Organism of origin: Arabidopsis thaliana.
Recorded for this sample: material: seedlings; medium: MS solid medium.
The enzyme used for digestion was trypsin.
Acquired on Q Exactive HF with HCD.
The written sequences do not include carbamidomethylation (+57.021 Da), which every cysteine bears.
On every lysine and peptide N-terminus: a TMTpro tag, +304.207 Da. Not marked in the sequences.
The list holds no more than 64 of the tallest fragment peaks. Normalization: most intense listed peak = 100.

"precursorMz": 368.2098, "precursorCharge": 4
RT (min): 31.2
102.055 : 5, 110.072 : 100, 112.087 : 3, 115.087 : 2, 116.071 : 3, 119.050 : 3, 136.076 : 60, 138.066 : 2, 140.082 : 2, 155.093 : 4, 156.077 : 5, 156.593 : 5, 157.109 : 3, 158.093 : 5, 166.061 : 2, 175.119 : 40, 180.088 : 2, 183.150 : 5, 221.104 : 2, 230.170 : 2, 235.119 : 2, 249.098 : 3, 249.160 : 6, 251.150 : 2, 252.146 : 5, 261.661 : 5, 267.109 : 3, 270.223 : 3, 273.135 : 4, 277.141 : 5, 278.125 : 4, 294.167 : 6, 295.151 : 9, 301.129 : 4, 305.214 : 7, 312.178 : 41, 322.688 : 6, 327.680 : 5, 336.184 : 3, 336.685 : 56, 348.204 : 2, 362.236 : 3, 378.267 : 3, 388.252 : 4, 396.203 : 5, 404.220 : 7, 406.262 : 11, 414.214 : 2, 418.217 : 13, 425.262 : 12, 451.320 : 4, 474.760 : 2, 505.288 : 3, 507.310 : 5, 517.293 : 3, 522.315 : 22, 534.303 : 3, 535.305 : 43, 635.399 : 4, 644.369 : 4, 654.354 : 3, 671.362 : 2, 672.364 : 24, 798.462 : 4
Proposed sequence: TEHYLPIHR, 0.99
Mods: only the fixed ones
Elemental formula: C61[13C]7H105N17[15N]2O17
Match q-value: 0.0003
Stretches of unproven order: none
Matched peaks: imm E 102.055, imm H 110.072, imm R-NH3 112.087, imm Y 136.076, y2^2+ 156.593, y1-H2O 157.109, y1-NH3 158.093, y1 175.119, internal EH-H2O 249.098, internal IH 251.150, y4^2+ 261.661, internal EH 267.109, internal HY-CO 273.135, y2-H2O 294.167, y2-NH3 295.151, internal HY 301.129, intact tag 305.214, y2 312.178, b3-H2O^2+ 327.680, b3^2+ 336.685, internal PIH 348.204, a1 378.267, b1 406.262, internal HYL 414.214, b4^2+ 418.217, y3 425.262, b5^2+ 474.760, y4-NH3 505.288, a2 507.310, b2-H2O 517.293, y4 522.315, b2 535.305, y5 635.399, a3 644.369, b3-H2O 654.354, b3 672.364, y6 798.462